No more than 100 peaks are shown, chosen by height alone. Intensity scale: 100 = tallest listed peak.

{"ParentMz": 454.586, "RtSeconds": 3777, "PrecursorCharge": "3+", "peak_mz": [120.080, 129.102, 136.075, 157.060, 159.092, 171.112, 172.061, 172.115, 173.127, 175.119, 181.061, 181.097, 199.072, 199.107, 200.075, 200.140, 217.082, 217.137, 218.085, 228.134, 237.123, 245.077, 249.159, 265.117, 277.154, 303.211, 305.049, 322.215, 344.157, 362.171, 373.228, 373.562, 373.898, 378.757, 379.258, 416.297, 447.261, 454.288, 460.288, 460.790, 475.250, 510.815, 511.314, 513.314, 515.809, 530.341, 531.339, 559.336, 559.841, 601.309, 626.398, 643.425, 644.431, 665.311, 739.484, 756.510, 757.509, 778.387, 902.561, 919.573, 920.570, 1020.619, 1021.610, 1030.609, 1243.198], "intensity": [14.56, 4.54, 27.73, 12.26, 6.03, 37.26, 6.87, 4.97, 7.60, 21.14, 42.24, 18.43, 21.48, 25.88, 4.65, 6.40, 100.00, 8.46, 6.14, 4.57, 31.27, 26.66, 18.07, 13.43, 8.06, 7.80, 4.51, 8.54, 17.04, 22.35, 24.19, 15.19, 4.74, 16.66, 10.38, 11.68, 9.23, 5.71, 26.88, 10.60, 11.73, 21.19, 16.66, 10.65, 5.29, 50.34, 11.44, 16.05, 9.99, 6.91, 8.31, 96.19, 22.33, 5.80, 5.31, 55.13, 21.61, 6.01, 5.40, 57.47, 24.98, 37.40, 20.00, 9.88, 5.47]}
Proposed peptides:
#1 DEPTYILNIKR | 0.99
Calculated mass: 1360.7351 Da | Share of listed intensity explained: 82% | Backbone bonds with an ion: 9 of 10 | Protein's organism: Homo sapiens | Precursor neutral mass: 1360.736 Da | Residues whose order the peaks leave open: D1-E2
Labelled peaks:
y1 175.119
y2 303.211
y3 416.297
y4 530.341
y5 643.425
y5++ 322.215
y6 756.510
y6++ 378.757
y7 919.573
y7++ 460.288
y8 1020.619
y8++ 510.815
y9++ 559.336
y9+++ 373.228
b2 245.077
y3-NH3++ 200.140
y4-NH3 513.314
y5-NH3 626.398
y6-NH3 739.484
a2 217.082
PT-CO internal 171.112
PT-H2O internal 181.097
PT internal 199.107
LN internal 228.134
TY-CO internal 237.123
YI-CO internal 249.159
TY internal 265.117
YI internal 277.154
PTY-H2O internal 344.157
PTY internal 362.171
imm(Y) 136.075
PT-CO internal isotope 172.115
a2 isotope 218.085
y9+++ isotope 373.562
y9+++ 2nd isotope 373.898
y6++ isotope 379.258
y7++ isotope 460.790
y8++ isotope 511.314
y4 isotope 531.339
y9++ isotope 559.841
y5 isotope 644.431
y6 isotope 757.509
y7 isotope 920.570

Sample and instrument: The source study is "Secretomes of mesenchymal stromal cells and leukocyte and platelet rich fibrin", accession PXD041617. Biological source: Homo sapiens. The sample: material: L-PRF conditioned medium; extract: conditioned medium, 3 kDa ultrafiltration. Proteolysis was carried out with trypsin. MS/MS on LTQ Orbitrap Elite, fragmentation by HCD.